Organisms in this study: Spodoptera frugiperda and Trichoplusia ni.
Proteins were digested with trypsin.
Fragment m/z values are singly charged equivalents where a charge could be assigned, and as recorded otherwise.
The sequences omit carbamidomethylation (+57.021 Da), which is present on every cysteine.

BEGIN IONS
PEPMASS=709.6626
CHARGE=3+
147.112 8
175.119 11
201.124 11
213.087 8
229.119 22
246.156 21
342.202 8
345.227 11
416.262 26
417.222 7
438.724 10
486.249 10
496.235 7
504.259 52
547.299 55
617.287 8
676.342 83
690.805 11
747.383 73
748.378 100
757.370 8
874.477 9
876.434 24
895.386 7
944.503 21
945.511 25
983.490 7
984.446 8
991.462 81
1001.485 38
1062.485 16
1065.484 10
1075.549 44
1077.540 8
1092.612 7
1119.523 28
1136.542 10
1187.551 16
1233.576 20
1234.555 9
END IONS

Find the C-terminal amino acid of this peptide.
Arginine, R.

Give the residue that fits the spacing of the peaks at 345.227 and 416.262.
The spacing comes out at 71.035. That corresponds to alanine (A), residue mass 71.037.

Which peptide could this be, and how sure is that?
1. RPYSPFQDAGNM(+15.99)AEMAVAR | 99%

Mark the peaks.
y1 175.119
y2 246.156
y3 345.227
y4 416.262
y5 547.299
y6 676.342
y7 747.383
y10 1065.484
b3 417.222
b4 504.259
b6 748.378
b7 876.434
b7^2 438.724
b8 991.462
b8^2 496.235
b10 1119.523
b11 1233.576
b11^2 617.287
b12^2 690.805
y10-64 1001.485
y12-64 1187.551
b4-18 486.249

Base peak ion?
m/z 748.378: b6, the first 6 residues (RPYSPF), charge 1+.

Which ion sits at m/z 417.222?
The peak at m/z 417.222 is the ion b3, which here means the first 3 residues (RPY), charge 1+.

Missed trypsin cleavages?
Zero.

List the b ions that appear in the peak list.
b3, b4, b6, b7, b8, b10, b11 and b12.